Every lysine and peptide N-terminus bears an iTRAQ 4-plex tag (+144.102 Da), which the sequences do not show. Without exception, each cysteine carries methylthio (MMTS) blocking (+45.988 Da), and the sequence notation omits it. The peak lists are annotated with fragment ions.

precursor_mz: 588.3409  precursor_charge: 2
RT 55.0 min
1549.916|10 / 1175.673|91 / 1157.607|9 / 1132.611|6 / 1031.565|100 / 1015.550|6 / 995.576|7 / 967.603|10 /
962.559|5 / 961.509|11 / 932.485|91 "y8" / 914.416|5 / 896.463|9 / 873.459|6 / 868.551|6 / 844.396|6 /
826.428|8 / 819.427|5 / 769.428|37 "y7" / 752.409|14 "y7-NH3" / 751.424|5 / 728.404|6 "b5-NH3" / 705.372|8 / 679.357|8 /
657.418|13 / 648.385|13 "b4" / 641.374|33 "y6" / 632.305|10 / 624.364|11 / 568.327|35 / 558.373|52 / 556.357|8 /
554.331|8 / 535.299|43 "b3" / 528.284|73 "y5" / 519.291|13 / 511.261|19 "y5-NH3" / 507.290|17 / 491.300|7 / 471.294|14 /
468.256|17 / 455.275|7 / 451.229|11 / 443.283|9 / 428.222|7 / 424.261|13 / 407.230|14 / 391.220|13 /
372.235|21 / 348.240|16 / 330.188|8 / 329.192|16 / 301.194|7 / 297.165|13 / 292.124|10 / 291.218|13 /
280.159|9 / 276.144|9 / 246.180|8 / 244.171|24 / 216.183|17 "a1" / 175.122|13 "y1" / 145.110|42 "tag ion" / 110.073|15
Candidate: VYQLPQAGR
ID confidence: almost certain
Lower-ranked matches: nothing close
Modified residues: only the fixed ones; Monoisotopic mass: 1174.6580 Da; Precursor error: +7.8 ppm; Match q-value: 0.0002

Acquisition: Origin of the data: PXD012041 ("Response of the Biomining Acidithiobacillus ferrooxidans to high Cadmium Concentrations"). Sample origin: Acidithiobacillus ferrooxidans ATCC 53993. The enzyme used for digestion was trypsin. Acquisition was done on TripleTOF 5600.